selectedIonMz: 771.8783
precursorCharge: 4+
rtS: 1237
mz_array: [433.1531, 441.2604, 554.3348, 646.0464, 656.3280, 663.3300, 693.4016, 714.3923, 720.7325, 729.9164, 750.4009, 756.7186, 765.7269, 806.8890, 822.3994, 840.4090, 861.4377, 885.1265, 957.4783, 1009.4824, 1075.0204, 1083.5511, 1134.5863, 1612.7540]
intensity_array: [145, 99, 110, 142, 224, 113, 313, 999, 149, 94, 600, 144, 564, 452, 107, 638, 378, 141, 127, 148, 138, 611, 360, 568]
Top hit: SEDTASQVTPSQKIPETTDTKPSPPAEDK [0.60]
Annotation:
b4	433.1531
y6	656.3280
y15^2	806.8890
y8-H2O	822.3994
y8	840.4090
y20-NH3^2	1075.0204
y20^2	1083.5511
y15	1612.7540

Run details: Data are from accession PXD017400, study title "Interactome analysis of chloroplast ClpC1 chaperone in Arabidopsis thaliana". The sample comes from Arabidopsis thaliana. The sample: material: rosette leaf, StrepTactin affinity eluate. Peptides were produced with trypsin as the protease. Instrument = Q Exactive.